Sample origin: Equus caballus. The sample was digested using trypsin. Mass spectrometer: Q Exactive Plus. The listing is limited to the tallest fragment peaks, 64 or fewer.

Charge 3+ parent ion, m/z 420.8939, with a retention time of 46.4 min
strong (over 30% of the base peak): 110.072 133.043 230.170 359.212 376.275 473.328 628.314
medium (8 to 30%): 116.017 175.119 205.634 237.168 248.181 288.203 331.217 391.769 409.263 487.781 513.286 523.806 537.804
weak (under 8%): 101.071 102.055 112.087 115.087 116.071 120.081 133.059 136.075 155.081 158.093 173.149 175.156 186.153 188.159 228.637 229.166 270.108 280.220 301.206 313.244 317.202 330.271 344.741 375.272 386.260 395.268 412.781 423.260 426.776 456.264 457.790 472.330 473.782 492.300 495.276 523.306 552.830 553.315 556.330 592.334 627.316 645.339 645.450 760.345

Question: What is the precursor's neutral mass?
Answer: The calculation (m/z − 1.00728) × 3 returns 1259.660 Da.

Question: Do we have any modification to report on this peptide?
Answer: Reportable modification: yes; a TMT 6/10/11-plex tag on the N-terminus, carbamidomethylation on C5 and a TMT 6/10/11-plex tag on K7.

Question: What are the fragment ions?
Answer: 376.275 is y1 +K(+229.16); 473.328 is y2 +P; 237.168 is y2^2+; 359.212 is b1 +(+229.16)-E; 456.264 is b2 +P; 513.286 is b3 +G; 628.314 is b4 +D; 495.276 is b3-18; 331.217 is a1; 155.081 is int(PG); 270.108 is int(PGD); 102.055 is imm. E; 133.043 is imm. C(cam); 230.170 is whole tag

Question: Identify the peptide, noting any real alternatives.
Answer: (+229.16)-EPGDC(+57.02)PK(+229.16)
P(correct): 0.99